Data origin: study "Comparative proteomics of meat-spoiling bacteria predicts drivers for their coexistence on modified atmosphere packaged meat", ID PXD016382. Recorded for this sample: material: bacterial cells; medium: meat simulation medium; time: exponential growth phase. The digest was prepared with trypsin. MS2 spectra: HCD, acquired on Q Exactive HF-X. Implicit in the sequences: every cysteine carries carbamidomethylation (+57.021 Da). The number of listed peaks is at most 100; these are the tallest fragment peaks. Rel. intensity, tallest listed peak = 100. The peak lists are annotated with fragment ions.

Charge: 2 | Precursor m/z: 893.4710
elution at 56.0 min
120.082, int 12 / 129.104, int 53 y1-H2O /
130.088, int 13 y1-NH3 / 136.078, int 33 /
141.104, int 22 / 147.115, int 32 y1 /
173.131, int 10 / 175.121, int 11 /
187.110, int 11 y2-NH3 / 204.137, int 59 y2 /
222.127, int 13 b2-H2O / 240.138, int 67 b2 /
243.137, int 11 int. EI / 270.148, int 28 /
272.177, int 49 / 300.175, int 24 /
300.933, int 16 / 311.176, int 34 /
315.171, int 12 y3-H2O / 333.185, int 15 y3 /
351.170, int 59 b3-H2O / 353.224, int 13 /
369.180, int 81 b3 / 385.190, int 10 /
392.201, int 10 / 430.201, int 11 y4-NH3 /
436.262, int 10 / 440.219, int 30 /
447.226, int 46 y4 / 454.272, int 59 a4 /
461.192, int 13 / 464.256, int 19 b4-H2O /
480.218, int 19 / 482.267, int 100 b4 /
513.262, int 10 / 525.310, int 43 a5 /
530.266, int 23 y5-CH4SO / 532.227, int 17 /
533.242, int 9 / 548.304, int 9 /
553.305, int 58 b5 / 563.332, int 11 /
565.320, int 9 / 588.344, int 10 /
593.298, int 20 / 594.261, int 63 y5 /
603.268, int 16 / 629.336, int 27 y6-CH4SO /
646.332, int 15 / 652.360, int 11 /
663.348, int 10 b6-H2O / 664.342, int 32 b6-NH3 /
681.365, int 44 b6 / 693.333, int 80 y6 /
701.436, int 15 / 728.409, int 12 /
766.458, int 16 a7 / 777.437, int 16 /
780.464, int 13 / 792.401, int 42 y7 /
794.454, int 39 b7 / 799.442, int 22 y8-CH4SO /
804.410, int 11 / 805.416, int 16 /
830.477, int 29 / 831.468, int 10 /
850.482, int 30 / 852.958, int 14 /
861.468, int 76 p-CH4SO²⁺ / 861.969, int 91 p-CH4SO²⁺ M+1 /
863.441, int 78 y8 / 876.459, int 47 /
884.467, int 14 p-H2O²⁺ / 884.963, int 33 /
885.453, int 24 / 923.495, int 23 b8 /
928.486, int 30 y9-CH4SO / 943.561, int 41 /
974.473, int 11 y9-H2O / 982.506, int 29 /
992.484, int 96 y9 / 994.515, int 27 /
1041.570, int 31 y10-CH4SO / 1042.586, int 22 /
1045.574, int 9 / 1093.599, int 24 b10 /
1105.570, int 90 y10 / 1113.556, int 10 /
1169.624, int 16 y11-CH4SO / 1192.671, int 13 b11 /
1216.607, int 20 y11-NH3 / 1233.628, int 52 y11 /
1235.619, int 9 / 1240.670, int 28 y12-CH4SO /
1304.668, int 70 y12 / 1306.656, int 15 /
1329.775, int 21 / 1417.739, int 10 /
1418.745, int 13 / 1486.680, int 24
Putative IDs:
* [Gln->pyro-Glu]-QKEIAQLEAVVM[Oxidation]NEGK [confident, 99%]
Modified residues: cyclisation to pyroglutamate on the N-terminus and oxidation on M12
Elemental formula: C76H128N20O27S
Monoisotopic mass: 1784.8979 Da
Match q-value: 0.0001
From protein: Aldehyde-alcohol dehydrogenase (adhE, A0AAW9JXB7)
Residues: 289-304
Protein's organism: Carnobacterium maltaromaticum
Neutral mass: 1784.927 Da
Order not shown by the fragments: Q1-K2